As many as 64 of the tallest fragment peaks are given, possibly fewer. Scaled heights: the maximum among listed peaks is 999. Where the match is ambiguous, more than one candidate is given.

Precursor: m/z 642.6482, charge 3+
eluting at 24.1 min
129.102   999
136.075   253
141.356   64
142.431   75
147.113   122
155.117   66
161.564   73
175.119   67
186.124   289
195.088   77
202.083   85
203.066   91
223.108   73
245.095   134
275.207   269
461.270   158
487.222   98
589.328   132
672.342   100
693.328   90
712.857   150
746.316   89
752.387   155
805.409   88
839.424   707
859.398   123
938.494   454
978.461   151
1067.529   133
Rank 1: GGSDGKPM(ox)IEVSYQGEKK (0.98)
Chemical formula: C81H132N22O30S; Bond coverage: 12 of 17; Protein match: Heat shock 70 kDa protein (PF3D7_0831700, K7NTP5)
Annotated peaks: 129.102 is y1-H2O, 136.075 is imm Y, 147.113 is y1, 186.124 is internal-GK, 202.083 is b3, 203.066 is internal-SD, 245.095 is internal-PM(ox), 275.207 is y2, 461.270 is y4, 487.222 is internal-PM(ox)IE, 589.328 is y5, 712.857 is y12++, 746.316 is b8, 752.387 is y6, 805.409 is y14++, 839.424 is y7, 859.398 is b9, 938.494 is y8, 1067.529 is y9

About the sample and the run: In terms of species, the sample is from Plasmodium falciparum 3D7. Sample details: material: infected red blood cells, mid-trophozoite stage; genotype: PTP7-GFP endogenous tag; treatment: GFP-Trap pull-down of PTP7-GFP; time: mid-trophozoite stage; medium: RPMI 1640 with human serum and AlbuMAX II, human red blood cells; extract: co-immunoprecipitation eluate (GFP-Trap). For digestion, trypsin was used. Instrument used: Q Exactive HF.